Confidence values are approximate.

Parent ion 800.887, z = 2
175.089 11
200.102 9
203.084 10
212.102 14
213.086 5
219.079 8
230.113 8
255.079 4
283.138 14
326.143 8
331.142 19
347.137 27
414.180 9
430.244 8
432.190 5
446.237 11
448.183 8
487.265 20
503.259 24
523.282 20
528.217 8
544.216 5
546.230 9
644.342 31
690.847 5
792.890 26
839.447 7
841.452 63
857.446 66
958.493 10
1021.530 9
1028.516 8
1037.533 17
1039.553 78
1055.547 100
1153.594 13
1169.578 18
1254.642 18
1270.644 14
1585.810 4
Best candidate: M(ox)AQTNPTPGSLGPWK, 45% / MAQTNPTPGSLGPW(ox)K, 45%
These differ only in where the modification sits.
Source protein: Beta-crystallin A3 (CRYBA1, P05813)
Explained peaks for the leading candidate:
219.079,b2
283.138,b3-CH4SO
347.137,b3
430.244,y3
448.183,b4
487.265,y4
544.216,b5-H2O
841.452,y8
1039.553,y10
1153.594,y11
1254.642,y12

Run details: The sample derives from Homo sapiens. Protease for the digest: trypsin. Fragmentation: HCD.